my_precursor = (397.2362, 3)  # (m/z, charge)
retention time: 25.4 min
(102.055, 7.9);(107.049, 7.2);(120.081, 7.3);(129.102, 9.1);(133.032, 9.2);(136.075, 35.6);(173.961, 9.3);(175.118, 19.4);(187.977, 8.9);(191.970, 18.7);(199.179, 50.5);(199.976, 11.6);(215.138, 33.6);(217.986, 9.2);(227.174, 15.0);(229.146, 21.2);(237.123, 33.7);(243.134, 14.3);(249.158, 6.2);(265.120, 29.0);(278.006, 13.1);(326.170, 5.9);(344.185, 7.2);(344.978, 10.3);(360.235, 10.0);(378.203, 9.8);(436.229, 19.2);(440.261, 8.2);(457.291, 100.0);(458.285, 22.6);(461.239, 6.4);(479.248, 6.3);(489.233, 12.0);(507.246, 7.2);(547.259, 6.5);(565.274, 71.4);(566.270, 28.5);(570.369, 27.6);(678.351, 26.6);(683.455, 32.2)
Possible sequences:
1. LETYIIPGKR, 99%
Mods: none
Molecular formula: C55H92N14O15
Calculated mass: 1188.6867 Da
Error: +0.1 ppm
Backbone bonds with an ion: 7 of 9
Organism: Bacillus subtilis
Neutral mass: 1188.687 Da
Fragment assignments: y4 (457.291) | internal-II-CO (199.179) | imm Y (136.075) | internal-TY-CO (237.123) | a2 (215.138) | y6 (683.455) | internal-TY (265.120) | y5 (570.369) | y4++ (229.146) | y1 (175.118) | internal-II (227.174) | b2 (243.134) | b4-H2O (489.233) | y3 (360.235) | internal-TYI (378.203) | y4-NH3 (440.261) | imm E (102.055) | b4 (507.246) | b3 (344.185) | a4 (479.248) | b3-H2O (326.170)

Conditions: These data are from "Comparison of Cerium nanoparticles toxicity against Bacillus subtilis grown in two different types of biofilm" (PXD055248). Source species: Bacillus subtilis. The study compares the proteome of Bacillus subtilis grown in two biofilm modes, pellicle biofilm and swarming, and the bacterial response to cerium oxide and SiO2 nanoparticles at high and low concentrations in each mode. Shotgun proteomics was used to find differences linked to growth mode, such as sporulation, and to nanoparticle exposure, such as iron homeostasis. Recorded for this sample: strain: NCIB3610. Proteins were proteolysed with trypsin. The mass spectrometer used for acquisition was Q Exactive.